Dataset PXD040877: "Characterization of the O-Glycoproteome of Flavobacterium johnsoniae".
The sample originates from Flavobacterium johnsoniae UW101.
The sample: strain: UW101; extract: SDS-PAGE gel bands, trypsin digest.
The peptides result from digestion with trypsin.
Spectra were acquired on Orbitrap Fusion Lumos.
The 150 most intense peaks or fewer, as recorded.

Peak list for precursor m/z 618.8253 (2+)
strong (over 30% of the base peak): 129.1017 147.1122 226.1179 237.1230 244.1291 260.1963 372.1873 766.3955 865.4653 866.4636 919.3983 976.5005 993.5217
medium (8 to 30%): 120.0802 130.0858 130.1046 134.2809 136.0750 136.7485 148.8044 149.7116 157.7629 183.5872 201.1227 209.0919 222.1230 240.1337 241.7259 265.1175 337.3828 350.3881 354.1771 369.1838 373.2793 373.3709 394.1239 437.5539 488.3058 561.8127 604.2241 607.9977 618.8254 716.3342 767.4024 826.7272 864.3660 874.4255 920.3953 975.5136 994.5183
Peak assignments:
147.11: y1+ +K
260.20: y2+ +L
373.28: y3+ +I
488.31: y4+ +D
766.40: y6+ +YD
865.47: y7+ +V
993.52: y8+ +Q
244.13: b2+ +DK
372.19: b3+ +Q
864.37: b7+
129.10: y1-H2O+
130.09: y1-NH3+
975.51: y8-H2O+
976.50: y8-NH3+
226.12: b2-H2O+
354.18: b3-H2O+
618.83: p++
394.12: int. YDD
136.08: imm Y
130.10: y1-H2O+ iso1
767.40: y6+ iso1
866.46: y7+ iso1
994.52: y8+ iso1
Candidates, best first:
1) DKQVYDDILK (0.99)
Chemical formula: C55H89N13O19
Calculated monoisotopic mass: 1235.6398 Da
Intensity explained: 65%
Backbone bonds with an ion: 7 of 9
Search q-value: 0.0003
Species: Flavobacterium johnsoniae
Order not shown by the fragments: D1-K2, Y5-D6